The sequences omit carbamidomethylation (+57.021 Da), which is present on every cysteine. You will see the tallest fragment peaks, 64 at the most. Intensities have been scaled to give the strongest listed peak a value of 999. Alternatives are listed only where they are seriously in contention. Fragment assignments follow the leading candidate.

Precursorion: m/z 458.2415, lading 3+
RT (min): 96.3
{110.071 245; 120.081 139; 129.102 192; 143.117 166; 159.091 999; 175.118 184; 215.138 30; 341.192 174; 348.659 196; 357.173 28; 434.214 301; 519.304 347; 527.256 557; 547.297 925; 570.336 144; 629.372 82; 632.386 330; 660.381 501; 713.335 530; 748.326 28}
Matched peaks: y3 341.192, y5 527.256, y6 713.335, y6(2+) 357.173, b4 434.214, b5 547.297, b6 660.381, y1-H2O 129.102, y6-NH3(2+) 348.659, a5 519.304, a6 632.386, immonium H 110.071, immonium W 159.091
Interpretation: RYGGLLWGEHGK
Match confidence: probable
Mods: none
Molecular formula: C63H93N19O16
Monoisotopic mass: 1371.7048 Da
Precursor error: -1.5 ppm
Matched intensity: 87%
Bond coverage: 5 of 11
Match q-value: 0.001
Observed mass: 1371.703 Da
Stretches of unproven order: R1-G4, G8-E9, H10-K12

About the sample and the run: This one is from Pseudomonas putida KT2440. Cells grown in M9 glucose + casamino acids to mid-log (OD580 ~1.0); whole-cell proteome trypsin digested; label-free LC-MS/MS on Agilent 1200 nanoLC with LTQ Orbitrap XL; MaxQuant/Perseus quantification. The sample: strain: PaW85 (KT2440 isogenic); material: whole cells; genotype: truA deletion; medium: M9 glucose + casamino acids; time: mid-log phase. Enzyme used for proteolysis: trypsin. The mass spectrometer was LTQ Orbitrap XL.